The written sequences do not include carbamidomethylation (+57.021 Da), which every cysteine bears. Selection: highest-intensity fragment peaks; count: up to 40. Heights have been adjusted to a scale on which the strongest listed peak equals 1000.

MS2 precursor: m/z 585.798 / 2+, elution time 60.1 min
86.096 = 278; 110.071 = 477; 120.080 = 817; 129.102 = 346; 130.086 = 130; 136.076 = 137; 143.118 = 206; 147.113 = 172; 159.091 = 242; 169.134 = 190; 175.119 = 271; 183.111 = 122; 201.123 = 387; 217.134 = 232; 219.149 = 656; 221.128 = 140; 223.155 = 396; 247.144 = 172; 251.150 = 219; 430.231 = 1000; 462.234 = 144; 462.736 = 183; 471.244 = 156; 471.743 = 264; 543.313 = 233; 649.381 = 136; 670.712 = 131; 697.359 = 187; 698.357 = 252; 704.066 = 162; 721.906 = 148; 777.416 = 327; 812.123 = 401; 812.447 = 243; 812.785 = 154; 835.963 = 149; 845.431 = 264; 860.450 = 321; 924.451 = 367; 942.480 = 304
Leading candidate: FVM[Oxidation]SFIPADK
Confidence: very strong, 99%
Mods: oxidation on M3; Bonds covered: 5 of 9; Residues the ladder does not order: F1-V2, S4-F5, P7-D9
Explained peaks:
86.096 = 278 imm. L/I; 110.071 = 477 ?; 120.080 = 817 imm. F; 129.102 = 346 y1-18; 130.086 = 130 y1-17; 136.076 = 137 ?; 143.118 = 206 ?; 147.113 = 172 y1; 159.091 = 242 ?; 169.134 = 190 ?; 175.119 = 271 ?; 183.111 = 122 ?; 201.123 = 387 ?; 217.134 = 232 ?; 219.149 = 656 a2; 221.128 = 140 ?; 223.155 = 396 ?; 247.144 = 172 b2; 251.150 = 219 ?; 430.231 = 1000 y4; 462.234 = 144 ?; 462.736 = 183 ?; 471.244 = 156 ?; 471.743 = 264 ?; 543.313 = 233 y5; 649.381 = 136 ?; 670.712 = 131 ?; 697.359 = 187 ?; 698.357 = 252 ?; 704.066 = 162 ?; 721.906 = 148 ?; 777.416 = 327 y7; 812.123 = 401 ?; 812.447 = 243 ?; 812.785 = 154 ?; 835.963 = 149 ?; 845.431 = 264 ?; 860.450 = 321 y8-64; 924.451 = 367 y8; 942.480 = 304 ?

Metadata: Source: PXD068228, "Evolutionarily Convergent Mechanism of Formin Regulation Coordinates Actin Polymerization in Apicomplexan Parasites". The sample derives from Toxoplasma gondii ME49. The study asks how formin 1 (FRM1) in Toxoplasma gondii is positioned at the parasite apex and regulated during the switch from intracellular replication to motility. Proteins bound to beads, likely co-purifying with FRM1, were identified by mass spectrometry; this revealed a complex with a protein methyltransferase. The proteins had been digested by trypsin. Instrument used: Orbitrap Eclipse.